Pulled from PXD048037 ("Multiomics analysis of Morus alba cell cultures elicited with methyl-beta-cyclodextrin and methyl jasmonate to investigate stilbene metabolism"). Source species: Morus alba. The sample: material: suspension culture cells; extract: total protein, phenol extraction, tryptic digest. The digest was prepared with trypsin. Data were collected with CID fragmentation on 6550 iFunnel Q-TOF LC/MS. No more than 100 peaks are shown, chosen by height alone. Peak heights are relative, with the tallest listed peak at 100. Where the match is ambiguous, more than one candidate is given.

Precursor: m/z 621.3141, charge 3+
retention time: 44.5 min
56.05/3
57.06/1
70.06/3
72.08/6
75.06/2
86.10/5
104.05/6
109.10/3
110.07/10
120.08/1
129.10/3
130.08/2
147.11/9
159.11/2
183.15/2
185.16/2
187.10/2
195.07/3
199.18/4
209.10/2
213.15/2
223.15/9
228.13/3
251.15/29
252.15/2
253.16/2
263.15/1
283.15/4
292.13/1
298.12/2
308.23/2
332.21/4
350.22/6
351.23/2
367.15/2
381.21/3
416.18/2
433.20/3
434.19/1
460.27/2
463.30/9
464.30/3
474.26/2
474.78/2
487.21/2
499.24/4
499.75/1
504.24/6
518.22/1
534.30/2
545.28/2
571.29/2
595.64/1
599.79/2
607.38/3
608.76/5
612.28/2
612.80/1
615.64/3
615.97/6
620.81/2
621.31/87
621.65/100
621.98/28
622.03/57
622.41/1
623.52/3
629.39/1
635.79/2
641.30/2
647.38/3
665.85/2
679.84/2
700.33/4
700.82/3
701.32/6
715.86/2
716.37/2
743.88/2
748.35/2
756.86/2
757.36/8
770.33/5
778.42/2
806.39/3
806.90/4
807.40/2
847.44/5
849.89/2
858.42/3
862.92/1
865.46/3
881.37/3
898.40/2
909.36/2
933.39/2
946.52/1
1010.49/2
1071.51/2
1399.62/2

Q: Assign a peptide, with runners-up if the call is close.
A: HLVLPSMSVQEHAGNDK
Assignment confidence: 0.99

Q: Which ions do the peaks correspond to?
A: [(70.06, "immonium P"), (72.08, "immonium V"), (86.10, "immonium L/I"), (104.05, "immonium M"), (110.07, "immonium H"), (209.10, "HA internal"), (223.15, "a2"), (228.13, "VQ internal"), (251.15, "b2"), (332.21, "b3-H2O"), (350.22, "b3"), (416.18, "y4-NH3"), (433.20, "y4"), (463.30, "b4"), (464.30, "b4 iso1"), (487.21, "y5-NH3"), (499.24, "y9^2"), (499.75, "y9^2 iso1"), (504.24, "y5"), (615.64, "prec-NH3^3"), (615.97, "prec-NH3^3 iso1"), (621.31, "prec^3"), (621.65, "prec^3 iso1"), (621.98, "prec^3 iso2"), (629.39, "b6-H2O"), (641.30, "y6"), (647.38, "b6"), (679.84, "b12^2"), (700.33, "y13^2"), (700.82, "y13^2 iso1"), (743.88, "b14^2"), (748.35, "y14-NH3^2"), (756.86, "y14^2"), (770.33, "y7"), (778.42, "b7"), (806.39, "y15^2"), (847.44, "b8-H2O"), (849.89, "b16-NH3^2"), (858.42, "b16^2"), (862.92, "y16^2"), (865.46, "b8"), (881.37, "y8-NH3"), (898.40, "y8"), (946.52, "b9-H2O"), (1399.62, "y13")]

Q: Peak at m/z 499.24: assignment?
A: The annotation at m/z 499.24 is y9^2, which stands for the last 9 residues (VQEHAGNDK), charge 2+.

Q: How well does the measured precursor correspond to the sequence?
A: Calculated m/z: 621.3124; error: +2.8 ppm.